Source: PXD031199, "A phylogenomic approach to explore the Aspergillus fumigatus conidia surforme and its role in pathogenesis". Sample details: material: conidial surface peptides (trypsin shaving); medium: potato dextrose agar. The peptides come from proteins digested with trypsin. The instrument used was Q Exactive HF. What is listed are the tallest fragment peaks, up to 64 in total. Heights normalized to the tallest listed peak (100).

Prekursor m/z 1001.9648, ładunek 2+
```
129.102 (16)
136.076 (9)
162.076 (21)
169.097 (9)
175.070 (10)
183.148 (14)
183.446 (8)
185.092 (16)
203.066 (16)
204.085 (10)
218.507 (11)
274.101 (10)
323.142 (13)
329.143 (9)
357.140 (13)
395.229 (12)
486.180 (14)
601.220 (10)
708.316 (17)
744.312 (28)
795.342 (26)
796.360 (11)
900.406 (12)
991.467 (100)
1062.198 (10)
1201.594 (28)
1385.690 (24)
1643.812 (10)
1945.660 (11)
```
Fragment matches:
| m/z | ion |
|---|---|
| 708.316 | y8 |
| 795.342 | y9 |
| 991.467 | y11 |
| 1201.594 | y13 |
| 1385.690 | y15 |
| 203.066 | b2 |
| 274.101 | b3 |
| 129.102 | y1-H2O |
| 357.140 | b4-H2O |
| 486.180 | b5-H2O |
| 175.070 | a2 |
| 185.092 | PS internal |
| 395.229 | PSPI internal |
Ranked matches:
#1 SDATENPSPIPVSGGGSSDTK (probable)
Calculated monoisotopic mass: 2001.9127 Da | Intensity explained: 61% | Backbone bonds with an ion: 7 of 20 | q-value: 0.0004 | From protein: Lon protease homolog, mitochondrial (PIM1, A1DH85) | Location: 145-165